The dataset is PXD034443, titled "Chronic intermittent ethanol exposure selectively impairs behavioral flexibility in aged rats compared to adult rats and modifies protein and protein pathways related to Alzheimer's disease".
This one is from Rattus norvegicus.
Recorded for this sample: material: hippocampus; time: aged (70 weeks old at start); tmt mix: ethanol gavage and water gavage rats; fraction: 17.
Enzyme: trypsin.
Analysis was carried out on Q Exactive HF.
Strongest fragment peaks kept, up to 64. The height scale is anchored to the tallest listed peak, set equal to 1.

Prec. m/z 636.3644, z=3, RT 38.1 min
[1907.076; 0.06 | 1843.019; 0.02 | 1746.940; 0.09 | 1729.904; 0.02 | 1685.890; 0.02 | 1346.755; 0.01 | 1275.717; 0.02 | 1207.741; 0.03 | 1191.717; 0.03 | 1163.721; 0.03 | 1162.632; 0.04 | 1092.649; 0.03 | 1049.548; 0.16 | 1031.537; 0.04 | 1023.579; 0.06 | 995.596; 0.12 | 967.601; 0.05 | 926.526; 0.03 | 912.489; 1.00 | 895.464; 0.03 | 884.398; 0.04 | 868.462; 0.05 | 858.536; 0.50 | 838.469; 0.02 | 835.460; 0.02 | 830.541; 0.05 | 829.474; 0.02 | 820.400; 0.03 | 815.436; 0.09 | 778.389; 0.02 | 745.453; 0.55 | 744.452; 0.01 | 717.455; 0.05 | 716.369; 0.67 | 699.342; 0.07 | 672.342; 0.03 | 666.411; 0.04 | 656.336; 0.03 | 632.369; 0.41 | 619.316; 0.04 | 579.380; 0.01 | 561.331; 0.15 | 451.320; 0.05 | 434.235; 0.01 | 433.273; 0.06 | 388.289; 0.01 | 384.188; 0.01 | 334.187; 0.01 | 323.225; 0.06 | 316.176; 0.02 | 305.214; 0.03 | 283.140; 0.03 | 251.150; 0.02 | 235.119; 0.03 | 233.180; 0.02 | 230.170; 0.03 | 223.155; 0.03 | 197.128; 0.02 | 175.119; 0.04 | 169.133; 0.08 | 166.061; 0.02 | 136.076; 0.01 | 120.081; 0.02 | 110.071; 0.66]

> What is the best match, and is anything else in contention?
(+304.21)-QQALLHPVPGQTTGR
Assignment confidence: 0.99

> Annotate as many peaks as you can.
912.489 = y9; 716.369 = y7; 110.071 = imm H; 745.453 = b4; 858.536 = b5; 632.369 = b3; 1049.548 = y10; 561.331 = b2; 995.596 = b6; 815.436 = y8; 169.133 = int PV-CO; 699.342 = y7-NH3; 1907.076 = precursor; 433.273 = b1; 717.455 = a4; 967.601 = a6; 830.541 = a5; 1031.537 = y10-H2O; 619.316 = y6; 1162.632 = y11; 175.119 = y1; 305.214 = tag ion; 1191.717 = b8; 895.464 = y9-NH3; 235.119 = int HP; 283.140 = int PGQ; 1092.649 = b7; 1163.721 = a8; 223.155 = int LH-CO; 197.128 = int PV; 251.150 = int LH; 838.469 = b13++; 1275.717 = y12; 829.474 = b13-H2O++; 334.187 = int HPV; 434.235 = y4; 1346.755 = y13; 384.188 = int PGQT

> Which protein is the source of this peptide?
Elongator complex protein 5 (Elp5, Q6IUP3), residues 282 to 296; the same sequence is also encoded elsewhere (other genes: 1).

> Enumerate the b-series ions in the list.
b1, b2, b3, b4, b5, b6, b7, b8 and b13.